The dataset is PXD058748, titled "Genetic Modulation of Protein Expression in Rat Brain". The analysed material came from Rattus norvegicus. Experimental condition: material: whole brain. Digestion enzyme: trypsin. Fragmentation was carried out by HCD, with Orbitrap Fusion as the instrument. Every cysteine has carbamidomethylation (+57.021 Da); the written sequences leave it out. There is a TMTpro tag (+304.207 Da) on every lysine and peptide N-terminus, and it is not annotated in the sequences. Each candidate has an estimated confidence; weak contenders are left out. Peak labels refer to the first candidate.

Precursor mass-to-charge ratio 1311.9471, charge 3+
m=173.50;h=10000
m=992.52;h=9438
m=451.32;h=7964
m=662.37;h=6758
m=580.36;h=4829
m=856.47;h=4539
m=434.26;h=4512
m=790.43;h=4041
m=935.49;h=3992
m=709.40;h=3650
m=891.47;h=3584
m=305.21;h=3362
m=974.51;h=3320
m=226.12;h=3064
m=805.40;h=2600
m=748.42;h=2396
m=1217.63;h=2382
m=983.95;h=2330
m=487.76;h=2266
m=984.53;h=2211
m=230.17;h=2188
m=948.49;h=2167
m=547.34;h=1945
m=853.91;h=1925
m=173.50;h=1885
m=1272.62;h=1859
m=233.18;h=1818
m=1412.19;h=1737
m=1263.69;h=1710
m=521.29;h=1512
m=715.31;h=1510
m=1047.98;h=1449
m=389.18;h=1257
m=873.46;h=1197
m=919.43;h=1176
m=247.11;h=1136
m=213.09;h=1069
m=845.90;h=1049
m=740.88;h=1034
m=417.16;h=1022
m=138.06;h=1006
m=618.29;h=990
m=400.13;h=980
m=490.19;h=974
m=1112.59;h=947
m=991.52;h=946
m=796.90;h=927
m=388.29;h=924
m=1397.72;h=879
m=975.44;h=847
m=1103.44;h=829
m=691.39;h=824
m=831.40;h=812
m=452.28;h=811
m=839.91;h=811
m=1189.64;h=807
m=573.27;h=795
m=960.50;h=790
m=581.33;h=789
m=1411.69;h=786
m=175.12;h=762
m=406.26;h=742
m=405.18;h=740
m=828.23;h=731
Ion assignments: 451.32 is y1; 580.36 is y2; 709.40 is y3; 856.47 is y4; 984.53 is y5; 1112.59 is y6; 1272.62 is y7; 434.26 is b1; 547.34 is b2; 662.37 is b3; 790.43 is b4; 891.47 is b5; 992.52 is b6; 1217.63 is b8; 691.39 is y3-H2O; 873.46 is b5-H2O; 974.51 is b6-H2O; 406.26 is a1; 1189.64 is a8; 226.12 is PQ internal; 389.18 is PQY internal; 405.18 is FEQ internal; 417.16 is QCQ internal; 305.21 is intact tag
Putative peptide: ELDQTTPQYM[+15.9949]ENMEQVFEQCQQFEEK (tentative, 60%) / ELDQTTPQYMENM[+15.9949]EQVFEQCQQFEEK (tentative, 40%)
Protein match: Protein kinase C and casein kinase substrate in neurons 2 protein (Pacsin2, Q9QY17)
Position in protein: 214-239
Organism: Rattus norvegicus
Observed mass: 3932.819 Da